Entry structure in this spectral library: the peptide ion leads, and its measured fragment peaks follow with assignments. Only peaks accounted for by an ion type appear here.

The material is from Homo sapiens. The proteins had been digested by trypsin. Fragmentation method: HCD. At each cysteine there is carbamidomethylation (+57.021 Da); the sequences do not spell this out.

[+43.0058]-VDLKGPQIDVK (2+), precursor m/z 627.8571
101.072	11	imm Q
115.087	26	a1
129.103	100	y1-H2O
130.087	20	y1-NH3
143.082	22	b1
147.113	39	y1
187.108	4	int(DV-CO)
201.124	7	int(DL-CO)
215.102	8	int(DV)
226.119	11	int(PQ)
228.171	5	y2-H2O
229.119	5	int(DL)
229.155	4	y2-NH3
242.187	9	int(LK)
246.181	42	y2
258.109	30	b2
283.141	7	int(GPQ)
339.203	5	int(PQI)
343.200	6	a3
361.210	8	y3
371.193	5	b3
396.223	5	int(GPQI)
442.761	5	y8 2+
454.231	9	int(PQID)
474.294	5	y4
499.302	4	y9 2+
556.309	3	b5
556.819	3	y10 2+
699.407	9	y6
738.420	5	y7-H2O
756.426	35	y7
884.520	13	y8
Reliability: 99%

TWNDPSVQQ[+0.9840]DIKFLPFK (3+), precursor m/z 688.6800
120.081	37	imm F
129.103	62	y1-H2O
130.086	11	y1-NH3
147.113	28	y1
159.092	32	imm W
260.140	100	a2
288.135	67	b2
391.235	62	y3
504.317	11	y4
774.430	98	y13 2+
779.489	10	y6
888.966	33	y15 2+
1136.636	15	y9
1264.703	17	y10
Reliability: 85%
Other contenders: TWNDPSVQ[+0.9840]QDIKFLPFK [5%]